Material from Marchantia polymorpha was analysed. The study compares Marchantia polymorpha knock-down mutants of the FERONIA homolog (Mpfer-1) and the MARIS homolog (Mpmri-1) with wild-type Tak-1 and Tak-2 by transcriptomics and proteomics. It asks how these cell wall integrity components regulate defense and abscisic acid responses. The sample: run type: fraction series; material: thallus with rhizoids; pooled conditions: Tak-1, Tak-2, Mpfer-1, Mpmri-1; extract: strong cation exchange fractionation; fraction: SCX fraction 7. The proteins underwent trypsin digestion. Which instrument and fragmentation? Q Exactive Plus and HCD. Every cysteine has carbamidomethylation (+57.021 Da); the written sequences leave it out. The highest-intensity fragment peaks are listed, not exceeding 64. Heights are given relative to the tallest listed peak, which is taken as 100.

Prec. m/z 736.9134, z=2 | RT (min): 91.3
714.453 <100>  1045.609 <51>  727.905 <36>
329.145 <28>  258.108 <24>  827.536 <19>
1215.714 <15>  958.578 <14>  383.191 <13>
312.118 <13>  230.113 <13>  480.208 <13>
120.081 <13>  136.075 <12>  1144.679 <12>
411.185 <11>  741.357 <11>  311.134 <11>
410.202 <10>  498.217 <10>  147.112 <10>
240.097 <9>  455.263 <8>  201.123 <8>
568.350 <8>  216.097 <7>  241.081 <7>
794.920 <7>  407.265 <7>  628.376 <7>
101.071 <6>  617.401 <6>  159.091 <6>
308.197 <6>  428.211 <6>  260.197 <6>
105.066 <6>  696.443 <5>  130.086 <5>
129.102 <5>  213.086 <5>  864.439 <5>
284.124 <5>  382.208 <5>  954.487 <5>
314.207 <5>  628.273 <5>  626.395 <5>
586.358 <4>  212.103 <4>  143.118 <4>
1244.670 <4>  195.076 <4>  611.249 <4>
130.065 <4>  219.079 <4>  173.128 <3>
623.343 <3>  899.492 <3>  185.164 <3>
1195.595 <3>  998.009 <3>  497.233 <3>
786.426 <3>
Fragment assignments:
- 147.112: y1 +K
- 260.197: y2 +L
- 407.265: y3 +F
- 617.401: y5 +PL
- 714.453: y6 +P
- 827.536: y7 +L
- 958.578: y8 +M
- 1045.609: y9 +S
- 1144.679: y10 +V
- 1215.714: y11 +A
- 258.108: b2 +QE
- 329.145: b3 +A
- 428.211: b4 +V
- 129.102: y1-H2O
- 130.086: y1-NH3
- 240.097: b2-H2O
- 241.081: b2-NH3
- 311.134: b3-H2O
- 312.118: b3-NH3
- 410.202: b4-H2O
- 411.185: b4-NH3
- 497.233: b5-H2O
- 498.217: b5-NH3
- 628.273: b6-H2O
- 741.357: b7-H2O
- 101.071: a1
- 230.113: a2
- 727.905: parent-H2O^2+
- 219.079: int SM
- 308.197: int LPP
- 455.263: int PPLF
- 568.350: int PPLFL
- 120.081: immonium F
Possible identities:
#1 QEAVSMLPPLFLK (prob. 99%)
PTMs: none | Formula: C69H113N15O18S | Bonds covered: 10 of 12 | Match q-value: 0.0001 | Order not fixed by the main ion series: Q1-E2, P9-L10